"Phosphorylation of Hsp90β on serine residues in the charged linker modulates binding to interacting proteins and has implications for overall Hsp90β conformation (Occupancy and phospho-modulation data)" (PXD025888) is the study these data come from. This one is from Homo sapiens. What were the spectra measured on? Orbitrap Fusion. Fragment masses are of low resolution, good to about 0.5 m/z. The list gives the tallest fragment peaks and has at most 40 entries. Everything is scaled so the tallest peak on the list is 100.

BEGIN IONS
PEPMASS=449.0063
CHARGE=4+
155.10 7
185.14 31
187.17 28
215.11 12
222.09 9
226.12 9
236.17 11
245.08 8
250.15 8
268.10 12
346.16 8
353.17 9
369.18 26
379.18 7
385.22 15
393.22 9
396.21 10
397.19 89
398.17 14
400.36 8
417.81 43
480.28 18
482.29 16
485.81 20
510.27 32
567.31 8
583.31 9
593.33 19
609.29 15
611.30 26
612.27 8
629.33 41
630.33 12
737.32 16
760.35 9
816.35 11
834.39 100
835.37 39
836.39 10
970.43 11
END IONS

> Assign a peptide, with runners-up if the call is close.
R(+10)TEITIVK(+8)PQESAHR(+10) [0.99]

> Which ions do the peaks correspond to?
185.14 y1, 393.22 y3, 480.28 y4, 609.29 y5, 737.32 y6, 834.39 y7, 417.81 y7^2, 970.43 y8, 485.81 y8^2, 268.10 b2, 397.19 b3, 510.27 b4, 611.30 b5, 353.17 b9^3, 816.35 y7-H2O, 250.15 b2-H2O, 379.18 b3-H2O, 482.29 a4, 369.18 a3 or y6^2, 593.33 b5-H2O or b10^2, 398.17 b3+i, 612.27 b5+i, 835.37 y7+i

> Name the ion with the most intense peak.
The peak at m/z 834.39 belongs to y7, i.e. the last 7 residues (PQESAHR), charge 1+.

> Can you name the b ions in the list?
b2, b3, b4, b5 and b9.